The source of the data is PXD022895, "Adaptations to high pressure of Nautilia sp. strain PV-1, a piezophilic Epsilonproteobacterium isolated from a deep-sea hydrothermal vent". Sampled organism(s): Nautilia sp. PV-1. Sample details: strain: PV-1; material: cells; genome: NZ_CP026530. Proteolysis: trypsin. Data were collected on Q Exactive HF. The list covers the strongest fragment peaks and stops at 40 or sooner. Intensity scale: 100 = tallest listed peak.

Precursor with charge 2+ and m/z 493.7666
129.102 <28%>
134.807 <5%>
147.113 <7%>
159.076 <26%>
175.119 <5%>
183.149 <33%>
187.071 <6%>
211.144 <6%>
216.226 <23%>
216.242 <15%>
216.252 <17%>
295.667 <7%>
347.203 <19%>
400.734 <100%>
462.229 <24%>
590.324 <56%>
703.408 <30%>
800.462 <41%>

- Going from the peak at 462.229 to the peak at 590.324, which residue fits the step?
  They sit 128.095 apart, and that matches lysine (K) (residue mass 128.095).

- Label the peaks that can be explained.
  175.119 is y1+, 347.203 is y3+, 462.229 is y4+, 590.324 is y5+, 295.667 is y5++, 703.408 is y6+, 800.462 is y7+, 400.734 is y7++, 187.071 is b2+, 159.076 is a2+, 183.149 is internal PL-CO, 211.144 is internal PL

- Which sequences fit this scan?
  GEPLKDTAR, probability 99%

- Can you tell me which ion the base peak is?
  The peak at m/z 400.734 is the ion y7++, which here means the last 7 residues (PLKDTAR), charge 2+.

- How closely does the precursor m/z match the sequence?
  From the calculated m/z, 493.7669, an error of -0.6 ppm follows.